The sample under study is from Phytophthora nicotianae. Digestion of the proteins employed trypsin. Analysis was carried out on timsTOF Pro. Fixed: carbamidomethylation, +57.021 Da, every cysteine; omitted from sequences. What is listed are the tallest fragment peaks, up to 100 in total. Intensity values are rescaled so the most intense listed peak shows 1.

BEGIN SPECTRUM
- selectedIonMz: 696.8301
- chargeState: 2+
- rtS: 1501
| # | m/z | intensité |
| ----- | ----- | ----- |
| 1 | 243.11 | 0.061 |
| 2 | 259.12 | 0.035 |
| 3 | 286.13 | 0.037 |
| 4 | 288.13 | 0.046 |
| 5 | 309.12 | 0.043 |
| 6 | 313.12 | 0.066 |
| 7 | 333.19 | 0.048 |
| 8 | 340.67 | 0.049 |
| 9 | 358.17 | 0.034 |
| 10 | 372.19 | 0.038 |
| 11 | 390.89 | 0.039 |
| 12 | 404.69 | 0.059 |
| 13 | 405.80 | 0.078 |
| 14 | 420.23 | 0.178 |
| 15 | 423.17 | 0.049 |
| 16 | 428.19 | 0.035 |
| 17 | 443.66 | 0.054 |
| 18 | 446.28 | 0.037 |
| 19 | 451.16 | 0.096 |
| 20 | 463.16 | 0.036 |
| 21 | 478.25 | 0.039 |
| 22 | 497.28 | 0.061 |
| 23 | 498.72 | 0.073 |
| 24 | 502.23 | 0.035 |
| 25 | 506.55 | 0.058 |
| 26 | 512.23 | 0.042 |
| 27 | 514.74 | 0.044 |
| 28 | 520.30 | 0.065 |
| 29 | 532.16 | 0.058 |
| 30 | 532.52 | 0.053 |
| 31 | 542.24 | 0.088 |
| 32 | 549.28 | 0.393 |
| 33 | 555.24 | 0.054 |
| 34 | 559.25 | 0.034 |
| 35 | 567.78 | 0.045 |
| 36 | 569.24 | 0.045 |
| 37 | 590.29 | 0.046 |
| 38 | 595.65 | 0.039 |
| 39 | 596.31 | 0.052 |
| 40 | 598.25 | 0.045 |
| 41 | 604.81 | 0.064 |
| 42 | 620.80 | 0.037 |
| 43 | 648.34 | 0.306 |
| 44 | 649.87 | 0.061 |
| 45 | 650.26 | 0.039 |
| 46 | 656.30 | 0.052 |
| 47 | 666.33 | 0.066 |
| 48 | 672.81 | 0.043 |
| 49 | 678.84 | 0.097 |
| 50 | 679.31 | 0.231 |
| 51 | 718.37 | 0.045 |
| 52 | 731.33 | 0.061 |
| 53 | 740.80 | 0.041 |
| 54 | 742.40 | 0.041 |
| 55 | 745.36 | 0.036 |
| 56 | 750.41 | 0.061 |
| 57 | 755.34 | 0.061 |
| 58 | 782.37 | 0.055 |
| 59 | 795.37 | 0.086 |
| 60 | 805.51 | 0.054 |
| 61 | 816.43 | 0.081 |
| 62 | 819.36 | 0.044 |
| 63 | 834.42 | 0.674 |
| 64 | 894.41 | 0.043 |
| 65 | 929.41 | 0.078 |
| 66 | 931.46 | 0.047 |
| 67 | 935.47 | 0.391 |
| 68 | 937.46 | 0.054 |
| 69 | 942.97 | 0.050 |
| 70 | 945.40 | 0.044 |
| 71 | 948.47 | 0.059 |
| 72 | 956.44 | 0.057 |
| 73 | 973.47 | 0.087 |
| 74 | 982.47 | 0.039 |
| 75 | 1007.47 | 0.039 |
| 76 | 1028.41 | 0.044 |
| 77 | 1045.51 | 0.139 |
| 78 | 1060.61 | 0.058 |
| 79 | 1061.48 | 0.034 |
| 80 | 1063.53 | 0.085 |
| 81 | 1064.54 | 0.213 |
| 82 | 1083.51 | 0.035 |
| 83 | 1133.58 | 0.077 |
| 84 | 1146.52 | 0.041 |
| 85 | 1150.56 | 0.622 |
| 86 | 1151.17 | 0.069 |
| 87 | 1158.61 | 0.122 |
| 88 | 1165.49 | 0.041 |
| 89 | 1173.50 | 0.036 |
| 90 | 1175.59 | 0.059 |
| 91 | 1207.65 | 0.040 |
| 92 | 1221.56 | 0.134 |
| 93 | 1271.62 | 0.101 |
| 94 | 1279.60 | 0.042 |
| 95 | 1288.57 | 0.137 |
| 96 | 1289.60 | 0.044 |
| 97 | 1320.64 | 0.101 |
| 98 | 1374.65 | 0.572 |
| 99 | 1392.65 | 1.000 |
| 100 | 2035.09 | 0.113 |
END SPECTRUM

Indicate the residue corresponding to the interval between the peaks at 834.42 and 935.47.
Gap of 101.05 observed, consistent with residue mass 101.05 for threonine (T).

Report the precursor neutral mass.
Neutral mass: 1391.646 Da; formula: (m/z − 1.00728) × 2.

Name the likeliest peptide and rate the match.
NGASQTWVESWK, 99%

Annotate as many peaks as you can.
333.19	y2
420.23	y3
549.28	y4
648.34	y5
834.42	y6
935.47	y7
1063.53	y8
1150.56	y9
243.11	b3
559.25	b6
1045.51	y8-H2O
313.12	b4-NH3
502.23	int WVES

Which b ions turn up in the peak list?
b3 and b6.